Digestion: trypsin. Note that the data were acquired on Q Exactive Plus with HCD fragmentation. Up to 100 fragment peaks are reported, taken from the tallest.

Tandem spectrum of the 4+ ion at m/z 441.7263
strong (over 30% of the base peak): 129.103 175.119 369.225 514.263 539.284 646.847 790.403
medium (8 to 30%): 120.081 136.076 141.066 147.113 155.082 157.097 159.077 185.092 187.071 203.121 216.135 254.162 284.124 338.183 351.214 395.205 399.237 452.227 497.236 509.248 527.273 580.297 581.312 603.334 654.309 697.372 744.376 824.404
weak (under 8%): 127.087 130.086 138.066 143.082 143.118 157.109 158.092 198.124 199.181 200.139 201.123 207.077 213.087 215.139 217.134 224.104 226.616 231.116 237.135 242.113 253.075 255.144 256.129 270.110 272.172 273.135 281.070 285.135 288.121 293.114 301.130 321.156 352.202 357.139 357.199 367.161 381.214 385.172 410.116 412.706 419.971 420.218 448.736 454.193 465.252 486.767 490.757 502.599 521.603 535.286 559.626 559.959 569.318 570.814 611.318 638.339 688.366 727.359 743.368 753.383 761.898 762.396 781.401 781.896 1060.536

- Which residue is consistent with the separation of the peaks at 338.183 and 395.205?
  Gap: 57.022 | Match: glycine (G) | Residue mass: 57.021

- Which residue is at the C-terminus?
  Arginine, symbol R.

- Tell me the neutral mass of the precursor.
  1762.876 Da = 4 × (m/z − 1.00728).

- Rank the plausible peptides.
  1. SPGETSKPRPFAGGGYR, probability 0.99

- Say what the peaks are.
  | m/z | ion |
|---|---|
| 120.081 | immonium F |
| 127.087 | internal PG-CO |
| 136.076 | immonium Y |
| 155.082 | internal PG |
| 157.097 | a2 |
| 157.109 | y1-H2O |
| 158.092 | y1-NH3 |
| 159.077 | internal GE-CO |
| 175.119 | y1 |
| 185.092 | b2 |
| 187.071 | internal GE |
| 198.124 | internal SK-H2O |
| 216.135 | internal SK |
| 224.104 | b3-H2O |
| 226.616 | y4²⁺ |
| 242.113 | b3 |
| 254.162 | internal PR |
| 270.110 | internal GET-H2O |
| 284.124 | internal PGE |
| 288.121 | internal GET |
| 321.156 | y2-NH3 |
| 338.183 | y2 |
| 351.214 | internal PRP |
| 385.172 | internal PGET |
| 395.205 | y3 |
| 412.706 | y8²⁺ |
| 419.971 | y16⁴⁺ |
| 420.218 | y16⁴⁺ isotope |
| 452.227 | y4 |
| 454.193 | b5-H2O |
| 465.252 | y13³⁺ |
| 490.757 | y9²⁺ |
| 509.248 | y5 |
| 527.273 | y15³⁺ |
| 539.284 | y10²⁺ |
| 559.626 | y16³⁺ |
| 559.959 | y16³⁺ isotope |
| 569.318 | internal PRPFA |
| 603.334 | y11²⁺ |
| 638.339 | y12-NH3²⁺ |
| 646.847 | y12²⁺ |
| 688.366 | y13-H2O²⁺ |
| 697.372 | y13²⁺ |
| 727.359 | y7 |
| 753.383 | y14-NH3²⁺ |
| 761.898 | y14²⁺ |
| 762.396 | y14²⁺ isotope |
| 781.401 | y15-H2O²⁺ |
| 781.896 | y15-NH3²⁺ |
| 790.403 | y15²⁺ |
| 824.404 | y8 |
| 1060.536 | y10-NH3 |